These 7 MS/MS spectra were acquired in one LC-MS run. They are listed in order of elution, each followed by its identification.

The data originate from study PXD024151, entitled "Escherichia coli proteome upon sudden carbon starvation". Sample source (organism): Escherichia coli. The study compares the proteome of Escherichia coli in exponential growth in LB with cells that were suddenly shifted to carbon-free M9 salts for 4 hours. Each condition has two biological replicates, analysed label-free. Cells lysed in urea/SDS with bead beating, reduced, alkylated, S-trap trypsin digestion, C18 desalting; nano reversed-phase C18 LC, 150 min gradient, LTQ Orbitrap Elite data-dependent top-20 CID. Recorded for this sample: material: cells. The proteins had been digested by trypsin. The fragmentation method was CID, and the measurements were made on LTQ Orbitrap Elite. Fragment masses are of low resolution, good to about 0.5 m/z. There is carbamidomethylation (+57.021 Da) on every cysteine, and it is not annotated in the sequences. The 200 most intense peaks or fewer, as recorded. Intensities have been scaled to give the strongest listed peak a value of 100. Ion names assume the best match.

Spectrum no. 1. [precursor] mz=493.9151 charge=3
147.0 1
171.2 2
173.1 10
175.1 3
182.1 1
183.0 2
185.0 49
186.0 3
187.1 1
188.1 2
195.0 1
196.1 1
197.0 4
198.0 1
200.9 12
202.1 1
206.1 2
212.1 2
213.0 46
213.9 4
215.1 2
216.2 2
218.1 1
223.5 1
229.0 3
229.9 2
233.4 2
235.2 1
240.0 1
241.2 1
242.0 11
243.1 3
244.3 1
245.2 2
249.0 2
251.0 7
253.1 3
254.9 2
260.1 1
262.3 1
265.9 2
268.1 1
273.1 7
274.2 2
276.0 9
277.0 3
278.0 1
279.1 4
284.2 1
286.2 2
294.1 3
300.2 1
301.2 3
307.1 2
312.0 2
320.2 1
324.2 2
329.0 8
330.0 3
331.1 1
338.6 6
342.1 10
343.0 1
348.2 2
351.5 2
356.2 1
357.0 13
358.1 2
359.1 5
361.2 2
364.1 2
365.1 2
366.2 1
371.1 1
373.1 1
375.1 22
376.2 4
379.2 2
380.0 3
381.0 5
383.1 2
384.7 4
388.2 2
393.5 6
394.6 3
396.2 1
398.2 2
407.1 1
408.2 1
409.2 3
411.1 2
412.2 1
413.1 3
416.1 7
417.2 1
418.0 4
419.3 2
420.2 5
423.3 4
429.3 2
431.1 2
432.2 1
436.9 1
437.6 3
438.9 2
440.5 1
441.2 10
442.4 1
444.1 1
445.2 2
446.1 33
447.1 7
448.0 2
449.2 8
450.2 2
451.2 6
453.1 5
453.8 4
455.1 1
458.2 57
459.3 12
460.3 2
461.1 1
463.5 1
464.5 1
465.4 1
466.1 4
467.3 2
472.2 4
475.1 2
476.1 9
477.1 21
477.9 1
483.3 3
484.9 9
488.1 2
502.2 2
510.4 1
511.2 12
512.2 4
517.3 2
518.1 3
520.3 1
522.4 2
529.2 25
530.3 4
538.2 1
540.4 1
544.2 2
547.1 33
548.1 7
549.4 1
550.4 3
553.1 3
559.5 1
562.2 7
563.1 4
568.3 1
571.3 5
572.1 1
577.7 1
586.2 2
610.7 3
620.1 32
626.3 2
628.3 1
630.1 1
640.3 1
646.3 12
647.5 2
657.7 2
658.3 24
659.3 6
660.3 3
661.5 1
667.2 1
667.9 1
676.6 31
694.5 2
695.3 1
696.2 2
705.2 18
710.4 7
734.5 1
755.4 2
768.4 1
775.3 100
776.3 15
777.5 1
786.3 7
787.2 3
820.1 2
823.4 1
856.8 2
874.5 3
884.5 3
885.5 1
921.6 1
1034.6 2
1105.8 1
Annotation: y1 175.1, b3 242.0, y2 276.0, b6++ 329.0, b4 357.0, y3 375.1, y3 isotope 376.2, y4 446.1, y4 isotope 447.1, b8-H2O++ 458.2, y5-H2O 529.2, y5-H2O isotope 530.3, y5 547.1, y5 isotope 548.1, y9++ 562.2, y10++ 620.1, y11++ 676.6, y12++ 705.2, b7 786.3, b7 isotope 787.2
Candidate sequences:
- AGLDYHEFTAVTR (confidence 0.99)
Modified residues: none
Formula: C66H98N18O21
Bonds covered: 11 of 12
Organism: Escherichia coli

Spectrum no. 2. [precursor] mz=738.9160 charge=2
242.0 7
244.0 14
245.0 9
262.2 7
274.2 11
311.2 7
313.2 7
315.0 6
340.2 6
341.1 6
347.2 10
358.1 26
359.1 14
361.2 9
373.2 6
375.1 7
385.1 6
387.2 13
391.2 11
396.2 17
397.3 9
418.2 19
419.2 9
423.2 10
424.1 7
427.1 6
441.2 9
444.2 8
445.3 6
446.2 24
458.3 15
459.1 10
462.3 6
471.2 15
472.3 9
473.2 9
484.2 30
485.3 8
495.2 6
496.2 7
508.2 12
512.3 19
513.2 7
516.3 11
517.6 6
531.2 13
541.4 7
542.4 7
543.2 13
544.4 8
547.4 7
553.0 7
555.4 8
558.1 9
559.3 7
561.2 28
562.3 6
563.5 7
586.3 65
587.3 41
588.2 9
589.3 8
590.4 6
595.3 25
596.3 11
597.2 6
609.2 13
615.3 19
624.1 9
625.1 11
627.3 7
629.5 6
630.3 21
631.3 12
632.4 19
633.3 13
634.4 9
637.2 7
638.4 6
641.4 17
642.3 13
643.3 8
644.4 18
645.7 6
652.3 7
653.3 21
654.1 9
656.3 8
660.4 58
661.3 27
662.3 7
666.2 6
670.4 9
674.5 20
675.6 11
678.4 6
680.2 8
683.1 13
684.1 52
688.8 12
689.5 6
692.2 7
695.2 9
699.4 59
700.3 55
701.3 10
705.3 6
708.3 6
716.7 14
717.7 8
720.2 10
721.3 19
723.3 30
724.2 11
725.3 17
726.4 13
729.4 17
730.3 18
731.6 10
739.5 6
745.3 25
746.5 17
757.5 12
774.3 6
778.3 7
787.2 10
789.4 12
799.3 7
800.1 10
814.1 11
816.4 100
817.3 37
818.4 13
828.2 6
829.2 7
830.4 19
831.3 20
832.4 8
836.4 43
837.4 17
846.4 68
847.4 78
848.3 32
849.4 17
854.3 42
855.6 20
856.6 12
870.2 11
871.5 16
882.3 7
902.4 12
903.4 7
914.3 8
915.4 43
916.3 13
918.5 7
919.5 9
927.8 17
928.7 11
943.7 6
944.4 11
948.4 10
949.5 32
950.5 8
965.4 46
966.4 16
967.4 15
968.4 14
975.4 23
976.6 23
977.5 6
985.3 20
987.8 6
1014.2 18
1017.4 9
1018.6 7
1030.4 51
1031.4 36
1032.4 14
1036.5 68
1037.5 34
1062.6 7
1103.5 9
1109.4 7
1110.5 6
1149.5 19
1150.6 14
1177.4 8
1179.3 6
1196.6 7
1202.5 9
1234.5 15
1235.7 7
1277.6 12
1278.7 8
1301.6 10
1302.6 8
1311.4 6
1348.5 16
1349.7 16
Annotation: y2 262.2, b3-NH3 311.2, y3 361.2, b4-H2O 423.2, b4 441.2, a5 484.2, b5-NH3 495.2, y4 508.2, b5 512.3, b5 isotope 513.2, y5 595.3, y5 isotope 596.3, b6 641.4, y6-H2O 705.3, y6 723.3, y6 isotope 724.2, y7 836.4, y7 isotope 837.4, b8 882.3, y8 965.4, y8 isotope 966.4, y9 1036.5, y9 isotope 1037.5, y10 1149.5, y10 isotope 1150.6, y11 1277.6, y11 isotope 1278.7, y12 1348.5, y12 isotope 1349.7
Candidate sequences:
- KAQIAELQSFVSR (confidence 0.90)
Modified residues: none
Formula: C65H109N19O20
Bonds covered: 11 of 12
Organism: Escherichia coli

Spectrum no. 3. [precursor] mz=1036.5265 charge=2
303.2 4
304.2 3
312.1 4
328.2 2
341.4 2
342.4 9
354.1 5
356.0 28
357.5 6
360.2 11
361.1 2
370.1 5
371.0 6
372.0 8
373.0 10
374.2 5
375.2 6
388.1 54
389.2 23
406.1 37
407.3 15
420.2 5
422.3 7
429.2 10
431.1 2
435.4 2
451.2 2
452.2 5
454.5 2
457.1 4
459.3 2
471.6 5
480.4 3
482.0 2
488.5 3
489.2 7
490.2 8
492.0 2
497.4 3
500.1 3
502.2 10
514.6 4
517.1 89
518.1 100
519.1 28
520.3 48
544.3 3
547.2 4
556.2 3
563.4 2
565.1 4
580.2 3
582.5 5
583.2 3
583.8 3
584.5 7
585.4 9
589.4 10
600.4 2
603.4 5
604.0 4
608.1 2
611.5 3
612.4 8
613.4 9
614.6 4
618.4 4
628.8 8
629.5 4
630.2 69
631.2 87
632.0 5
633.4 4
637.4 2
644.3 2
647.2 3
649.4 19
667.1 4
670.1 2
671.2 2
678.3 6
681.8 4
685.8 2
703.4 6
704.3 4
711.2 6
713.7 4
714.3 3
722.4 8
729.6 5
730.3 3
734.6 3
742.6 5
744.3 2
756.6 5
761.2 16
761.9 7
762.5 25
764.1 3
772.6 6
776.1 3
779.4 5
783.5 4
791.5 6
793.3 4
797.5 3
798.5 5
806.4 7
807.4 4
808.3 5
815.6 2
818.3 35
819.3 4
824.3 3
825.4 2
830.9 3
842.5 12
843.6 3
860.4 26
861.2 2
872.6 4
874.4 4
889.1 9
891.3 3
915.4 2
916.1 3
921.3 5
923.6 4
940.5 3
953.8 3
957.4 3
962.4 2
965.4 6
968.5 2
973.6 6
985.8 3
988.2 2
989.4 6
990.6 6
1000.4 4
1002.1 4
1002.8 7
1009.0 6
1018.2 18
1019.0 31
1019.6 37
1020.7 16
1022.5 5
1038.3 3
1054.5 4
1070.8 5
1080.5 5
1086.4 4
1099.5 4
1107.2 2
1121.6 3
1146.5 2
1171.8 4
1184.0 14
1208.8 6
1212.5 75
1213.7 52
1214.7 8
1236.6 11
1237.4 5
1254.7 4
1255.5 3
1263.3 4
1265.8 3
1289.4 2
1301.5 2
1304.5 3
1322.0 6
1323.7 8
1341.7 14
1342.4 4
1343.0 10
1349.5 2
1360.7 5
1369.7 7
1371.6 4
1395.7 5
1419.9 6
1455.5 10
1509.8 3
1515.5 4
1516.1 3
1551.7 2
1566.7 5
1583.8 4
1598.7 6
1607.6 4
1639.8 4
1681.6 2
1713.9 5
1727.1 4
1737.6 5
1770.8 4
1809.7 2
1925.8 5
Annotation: y3 303.2, b3-H2O 328.2, y4 374.2, b5 490.2, y10++ 502.2, y6 589.4, b7-NH3 714.3, y8 818.3, y8 isotope 819.3, b8-H2O 842.5, b8-H2O isotope 843.6, b8 860.4, b8 isotope 861.2, b9-NH3 940.5, b9 957.4, y12 1212.5, y12 isotope 1213.7, b12-H2O 1236.6, b12 1254.7, y13-H2O 1323.7, y13 1341.7, b13 1369.7, y16 1639.8
Candidate sequences:
- MTLSGQLEPILADNNTAAGR (confidence 0.90)
Modified residues: none
Formula: C86H146N26O31S
Bonds covered: 11 of 19
Organism: Escherichia coli

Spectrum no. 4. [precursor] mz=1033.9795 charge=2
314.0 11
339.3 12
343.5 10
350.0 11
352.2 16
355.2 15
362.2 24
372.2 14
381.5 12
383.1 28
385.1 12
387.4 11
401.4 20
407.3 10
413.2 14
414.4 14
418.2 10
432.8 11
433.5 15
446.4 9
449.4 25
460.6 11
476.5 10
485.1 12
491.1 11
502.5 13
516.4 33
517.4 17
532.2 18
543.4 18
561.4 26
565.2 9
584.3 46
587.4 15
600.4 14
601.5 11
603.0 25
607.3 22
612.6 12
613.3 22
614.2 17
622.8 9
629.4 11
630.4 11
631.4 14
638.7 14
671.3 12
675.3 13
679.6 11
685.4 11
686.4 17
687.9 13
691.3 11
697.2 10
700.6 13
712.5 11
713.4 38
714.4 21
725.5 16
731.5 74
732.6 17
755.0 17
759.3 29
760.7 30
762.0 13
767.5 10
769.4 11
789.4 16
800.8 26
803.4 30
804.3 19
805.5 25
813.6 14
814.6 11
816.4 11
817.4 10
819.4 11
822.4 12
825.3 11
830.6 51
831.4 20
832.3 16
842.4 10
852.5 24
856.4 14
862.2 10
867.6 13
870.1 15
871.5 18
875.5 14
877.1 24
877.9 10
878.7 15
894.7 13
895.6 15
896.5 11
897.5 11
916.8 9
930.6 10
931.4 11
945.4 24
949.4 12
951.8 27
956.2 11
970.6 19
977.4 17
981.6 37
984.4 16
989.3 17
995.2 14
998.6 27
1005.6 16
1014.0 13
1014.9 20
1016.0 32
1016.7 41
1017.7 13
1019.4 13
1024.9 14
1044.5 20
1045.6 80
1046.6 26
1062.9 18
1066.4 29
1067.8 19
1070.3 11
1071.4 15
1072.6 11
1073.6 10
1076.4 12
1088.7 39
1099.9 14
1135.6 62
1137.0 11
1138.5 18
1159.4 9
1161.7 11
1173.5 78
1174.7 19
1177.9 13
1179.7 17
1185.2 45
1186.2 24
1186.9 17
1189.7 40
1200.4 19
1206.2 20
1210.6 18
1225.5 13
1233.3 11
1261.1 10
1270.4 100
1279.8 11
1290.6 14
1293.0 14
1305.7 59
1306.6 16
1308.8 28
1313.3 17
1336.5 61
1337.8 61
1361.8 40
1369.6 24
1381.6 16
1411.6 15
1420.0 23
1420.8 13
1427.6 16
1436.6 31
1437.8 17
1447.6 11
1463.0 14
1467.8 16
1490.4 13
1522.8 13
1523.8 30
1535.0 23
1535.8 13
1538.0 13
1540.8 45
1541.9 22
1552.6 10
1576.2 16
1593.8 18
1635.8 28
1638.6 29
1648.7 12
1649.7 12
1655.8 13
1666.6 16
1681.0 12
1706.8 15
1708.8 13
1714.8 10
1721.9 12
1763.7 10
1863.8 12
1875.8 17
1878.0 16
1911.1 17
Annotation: y3 401.4, b4 413.2, y4 516.4, b6 584.3, y5 587.4, y6-NH3 685.4, b7-H2O 713.4, b7 731.5, b7 isotope 732.6, y9 930.6, y10 1045.6, y10 isotope 1046.6, y11 1173.5, y11 isotope 1174.7, b12-H2O 1290.6, y12 1336.5, y14-H2O 1522.8, y14 1540.8, y14 isotope 1541.9, b16-H2O 1648.7
Candidate sequences:
- (-17.03)-QTSLNGFYQDNGGDADLLR (confidence 0.99)
Modified residues: cyclisation to pyroglutamate on the N-terminus
Formula: C88H131N25O33
Bonds covered: 10 of 18
Organism: Escherichia coli

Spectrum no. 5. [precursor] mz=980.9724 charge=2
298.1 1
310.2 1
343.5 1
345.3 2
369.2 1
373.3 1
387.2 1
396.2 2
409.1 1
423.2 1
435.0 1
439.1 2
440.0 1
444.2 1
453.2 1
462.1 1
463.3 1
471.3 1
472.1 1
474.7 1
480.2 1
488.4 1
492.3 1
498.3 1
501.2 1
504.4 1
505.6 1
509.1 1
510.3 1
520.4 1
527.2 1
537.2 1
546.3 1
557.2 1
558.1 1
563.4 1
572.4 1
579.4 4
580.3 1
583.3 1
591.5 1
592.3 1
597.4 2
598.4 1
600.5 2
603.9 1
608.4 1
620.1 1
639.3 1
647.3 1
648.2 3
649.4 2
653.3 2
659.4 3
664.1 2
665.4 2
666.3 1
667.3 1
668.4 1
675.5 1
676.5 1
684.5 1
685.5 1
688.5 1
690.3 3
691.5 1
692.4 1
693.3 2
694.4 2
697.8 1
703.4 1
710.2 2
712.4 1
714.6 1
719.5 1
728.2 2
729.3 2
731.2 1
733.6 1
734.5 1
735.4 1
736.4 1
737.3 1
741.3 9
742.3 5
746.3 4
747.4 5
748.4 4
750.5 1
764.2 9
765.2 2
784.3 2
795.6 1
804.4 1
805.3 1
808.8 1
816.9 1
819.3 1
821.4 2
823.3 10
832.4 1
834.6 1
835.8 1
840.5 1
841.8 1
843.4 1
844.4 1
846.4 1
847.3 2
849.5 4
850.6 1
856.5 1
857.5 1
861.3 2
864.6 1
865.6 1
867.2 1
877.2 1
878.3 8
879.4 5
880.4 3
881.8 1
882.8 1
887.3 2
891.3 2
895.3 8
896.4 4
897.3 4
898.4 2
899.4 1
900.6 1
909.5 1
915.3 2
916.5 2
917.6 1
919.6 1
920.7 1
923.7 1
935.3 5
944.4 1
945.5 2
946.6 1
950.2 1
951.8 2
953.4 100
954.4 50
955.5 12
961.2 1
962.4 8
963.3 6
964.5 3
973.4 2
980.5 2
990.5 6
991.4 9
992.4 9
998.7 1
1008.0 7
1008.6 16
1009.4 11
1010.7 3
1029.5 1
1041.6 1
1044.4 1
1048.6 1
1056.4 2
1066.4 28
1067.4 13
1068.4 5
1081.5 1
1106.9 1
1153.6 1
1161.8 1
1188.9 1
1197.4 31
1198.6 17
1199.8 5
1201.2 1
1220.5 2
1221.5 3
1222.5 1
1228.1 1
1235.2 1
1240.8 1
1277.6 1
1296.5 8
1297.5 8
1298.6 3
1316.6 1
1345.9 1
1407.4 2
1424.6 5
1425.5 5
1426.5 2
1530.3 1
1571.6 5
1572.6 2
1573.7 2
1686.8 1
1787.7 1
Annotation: y3 439.1, b6-NH3 648.2, y7 741.3, y7 isotope 742.3, b7-H2O 746.3, b7 764.2, b7 isotope 765.2, b8-NH3 878.3, b8-NH3 isotope 879.4, b8 895.3, b8 isotope 896.4, y9-H2O 935.3, y9 953.4, y9 isotope 954.4, b9-H2O 990.5, b9-NH3 991.4, b9 1008.6, b9 isotope 1009.4, y10 1066.4, y10 isotope 1067.4, y11 1197.4, y11 isotope 1198.6, b11 1220.5, y12 1296.5, y13 1424.6, y13 isotope 1425.5, y14 1571.6, y14 isotope 1572.6
Candidate sequences:
- GQGFFQVMLPDGSSAYTR (confidence 0.99)
Modified residues: none
Formula: C87H129N23O27S
Bonds covered: 8 of 17
Organism: Escherichia coli

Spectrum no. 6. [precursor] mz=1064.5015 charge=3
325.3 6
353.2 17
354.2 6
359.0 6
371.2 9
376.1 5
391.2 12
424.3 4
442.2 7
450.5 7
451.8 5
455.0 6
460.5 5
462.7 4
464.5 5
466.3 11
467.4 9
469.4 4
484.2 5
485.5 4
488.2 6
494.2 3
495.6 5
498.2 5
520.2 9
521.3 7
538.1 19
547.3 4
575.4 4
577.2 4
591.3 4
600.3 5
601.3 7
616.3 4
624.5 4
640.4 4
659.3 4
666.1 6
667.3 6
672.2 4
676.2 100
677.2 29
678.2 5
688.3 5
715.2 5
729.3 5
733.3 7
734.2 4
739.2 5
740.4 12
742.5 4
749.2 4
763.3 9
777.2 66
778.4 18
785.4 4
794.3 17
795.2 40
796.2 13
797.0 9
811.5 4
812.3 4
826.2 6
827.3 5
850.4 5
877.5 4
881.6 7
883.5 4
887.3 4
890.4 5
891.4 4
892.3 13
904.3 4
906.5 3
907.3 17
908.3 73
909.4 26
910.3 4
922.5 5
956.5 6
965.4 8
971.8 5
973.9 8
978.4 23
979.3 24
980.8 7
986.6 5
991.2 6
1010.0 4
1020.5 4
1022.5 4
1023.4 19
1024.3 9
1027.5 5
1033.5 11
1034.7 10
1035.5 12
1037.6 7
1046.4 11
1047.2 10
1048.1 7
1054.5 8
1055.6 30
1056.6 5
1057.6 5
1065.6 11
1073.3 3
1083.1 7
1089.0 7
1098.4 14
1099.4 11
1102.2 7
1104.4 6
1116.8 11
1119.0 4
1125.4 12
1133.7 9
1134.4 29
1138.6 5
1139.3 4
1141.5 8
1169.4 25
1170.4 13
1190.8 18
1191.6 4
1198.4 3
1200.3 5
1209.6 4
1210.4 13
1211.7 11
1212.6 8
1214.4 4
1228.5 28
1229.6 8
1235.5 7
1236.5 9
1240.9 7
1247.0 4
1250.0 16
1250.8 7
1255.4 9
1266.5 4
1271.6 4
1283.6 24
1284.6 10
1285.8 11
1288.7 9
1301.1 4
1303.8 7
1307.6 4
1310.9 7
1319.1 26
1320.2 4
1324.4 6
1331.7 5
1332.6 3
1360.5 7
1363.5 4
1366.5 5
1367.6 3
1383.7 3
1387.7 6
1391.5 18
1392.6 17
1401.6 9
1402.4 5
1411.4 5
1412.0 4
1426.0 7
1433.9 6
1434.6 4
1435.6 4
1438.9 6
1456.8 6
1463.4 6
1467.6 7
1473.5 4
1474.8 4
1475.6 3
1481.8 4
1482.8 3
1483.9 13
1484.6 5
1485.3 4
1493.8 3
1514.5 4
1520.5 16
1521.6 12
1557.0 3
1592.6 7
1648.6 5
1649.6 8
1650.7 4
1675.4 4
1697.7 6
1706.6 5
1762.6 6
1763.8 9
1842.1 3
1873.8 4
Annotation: b5-NH3 538.1, y5 676.2, y5 isotope 677.2, y12++ 763.3, y6 777.2, y6 isotope 778.4, b7-H2O or y19+++ 794.3, b7-NH3 795.2, b7-NH3 isotope 796.2, y14++ 892.3, b8-H2O 907.3, y7 908.3, y7 isotope 909.4, b9-H2O 978.4, b9-NH3 979.3, y17++ 1098.4, b19-H2O++ or y18++ 1133.7, y9 1169.4, y9 isotope 1170.4, y19++ 1190.8, b11-H2O 1228.5, y20++ 1255.4, y10 1283.6, y10 isotope 1284.6, y21++ 1319.1, b12-H2O 1391.5, y24++ 1483.9, b13-H2O 1520.5, b13-H2O isotope 1521.6
Candidate sequences:
- QPVTEQEIASYYEQNKNNFMTPEQFR (confidence 0.99)
Modified residues: none
Formula: C140H207N37O47S
Bonds covered: 12 of 25
Organism: Escherichia coli

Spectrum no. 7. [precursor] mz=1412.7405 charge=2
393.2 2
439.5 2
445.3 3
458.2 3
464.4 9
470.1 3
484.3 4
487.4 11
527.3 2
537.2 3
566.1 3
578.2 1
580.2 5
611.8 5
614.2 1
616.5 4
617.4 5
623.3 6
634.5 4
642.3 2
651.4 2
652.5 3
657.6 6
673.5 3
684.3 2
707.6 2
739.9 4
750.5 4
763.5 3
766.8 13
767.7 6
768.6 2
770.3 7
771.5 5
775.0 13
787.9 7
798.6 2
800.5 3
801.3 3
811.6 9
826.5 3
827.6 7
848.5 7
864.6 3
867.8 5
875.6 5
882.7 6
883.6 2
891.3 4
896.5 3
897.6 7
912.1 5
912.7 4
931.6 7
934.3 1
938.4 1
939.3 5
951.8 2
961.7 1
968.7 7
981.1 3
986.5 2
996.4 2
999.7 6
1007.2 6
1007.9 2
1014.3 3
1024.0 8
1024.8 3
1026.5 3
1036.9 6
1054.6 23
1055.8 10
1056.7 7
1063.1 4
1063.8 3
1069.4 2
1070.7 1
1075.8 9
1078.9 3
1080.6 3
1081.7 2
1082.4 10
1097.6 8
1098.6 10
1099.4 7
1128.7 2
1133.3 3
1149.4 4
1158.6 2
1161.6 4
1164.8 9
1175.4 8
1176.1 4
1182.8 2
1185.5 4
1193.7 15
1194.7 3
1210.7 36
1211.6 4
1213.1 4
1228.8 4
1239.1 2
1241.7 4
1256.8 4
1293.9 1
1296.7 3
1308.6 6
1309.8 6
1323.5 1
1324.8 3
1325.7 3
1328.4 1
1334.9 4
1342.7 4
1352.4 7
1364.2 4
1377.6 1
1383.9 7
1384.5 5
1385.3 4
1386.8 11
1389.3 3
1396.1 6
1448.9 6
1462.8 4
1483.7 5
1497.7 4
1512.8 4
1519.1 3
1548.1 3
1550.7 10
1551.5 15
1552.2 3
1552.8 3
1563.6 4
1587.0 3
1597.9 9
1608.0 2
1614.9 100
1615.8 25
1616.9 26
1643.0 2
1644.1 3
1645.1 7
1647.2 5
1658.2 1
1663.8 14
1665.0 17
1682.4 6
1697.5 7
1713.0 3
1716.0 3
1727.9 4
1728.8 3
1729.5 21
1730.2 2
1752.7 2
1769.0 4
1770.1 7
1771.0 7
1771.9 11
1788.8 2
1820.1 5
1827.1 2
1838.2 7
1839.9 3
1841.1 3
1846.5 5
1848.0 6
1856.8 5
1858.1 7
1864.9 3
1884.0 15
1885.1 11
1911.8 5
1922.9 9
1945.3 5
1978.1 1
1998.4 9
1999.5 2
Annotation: b5 484.3, y5 487.4, y6 634.5, y8 848.5, b11-NH3 1080.6, b11-NH3 isotope 1081.7, y11 1161.6, b12-NH3 1193.7, b12-NH3 isotope 1194.7, b12 1210.7, b12 isotope 1211.6, y12-H2O 1256.8, b15 1550.7, y15-NH3 1597.9, y15 1614.9, y15 isotope 1615.8, b16 1663.8, b16 isotope 1665.0, y18 1884.0, y18 isotope 1885.1, y19 1998.4, y19 isotope 1999.5
Candidate sequences:
- GEPAEFPVNGVIPGWIEALTLM(+15.99)PVGSK (confidence 0.90)
Modified residues: oxidation on M22
Formula: C130H202N30O38S
Bonds covered: 9 of 26
Organism: Escherichia coli